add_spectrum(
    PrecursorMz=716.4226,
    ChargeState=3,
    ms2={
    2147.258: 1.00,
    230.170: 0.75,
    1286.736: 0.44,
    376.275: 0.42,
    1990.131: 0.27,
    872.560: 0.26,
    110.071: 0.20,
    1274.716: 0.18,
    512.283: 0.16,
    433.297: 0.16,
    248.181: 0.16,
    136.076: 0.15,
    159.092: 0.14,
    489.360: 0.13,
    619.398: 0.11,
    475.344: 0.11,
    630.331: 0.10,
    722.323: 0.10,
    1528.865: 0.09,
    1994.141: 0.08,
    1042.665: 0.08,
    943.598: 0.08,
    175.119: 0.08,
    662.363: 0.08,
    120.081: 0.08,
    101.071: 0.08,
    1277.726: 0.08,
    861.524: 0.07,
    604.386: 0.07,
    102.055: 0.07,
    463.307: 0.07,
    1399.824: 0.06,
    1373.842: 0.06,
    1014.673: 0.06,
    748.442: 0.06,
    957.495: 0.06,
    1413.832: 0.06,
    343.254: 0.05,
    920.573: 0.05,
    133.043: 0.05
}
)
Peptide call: [TMT6plex]-LGK[TMT6plex]DAVEDLESVGK[TMT6plex]
Confidence: 0.99
Competing matches: n/a
Chemical formula: C86[13C]12H166N19[15N]3O30; Theoretical neutral mass: 2146.2454 Da; Mass error: +0.3 ppm; Matched intensity: 59%; Species: Homo sapiens; Order taken from the database: G2-D4, E7-D8, S11-V12
Assigned peaks: [(102.055, "imm(E)"), (230.170, "cleaved tag"), (343.254, "b1"), (376.275, "y1"), (433.297, "y2"), (619.398, "y4"), (748.442, "y5"), (861.524, "y6"), (872.560, "b4"), (943.598, "b5"), (1014.673, "a6"), (1042.665, "b6"), (1286.736, "b8"), (1399.824, "b9"), (1528.865, "b10"), (2147.258, "parent")]

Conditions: Source organism: Homo sapiens. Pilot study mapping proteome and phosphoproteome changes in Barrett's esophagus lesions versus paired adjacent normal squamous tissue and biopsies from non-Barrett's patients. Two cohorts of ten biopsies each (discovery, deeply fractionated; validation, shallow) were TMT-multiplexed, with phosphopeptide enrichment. Sample details: material: esophageal biopsy; multiplexed: Barrett's esophagus, paired adjacent normal and non-Barrett's control biopsies. Proteolysis: trypsin. The instrument in this experiment was Q Exactive HF-X. Fragment m/z values are singly charged equivalents where a charge could be assigned, and as recorded otherwise.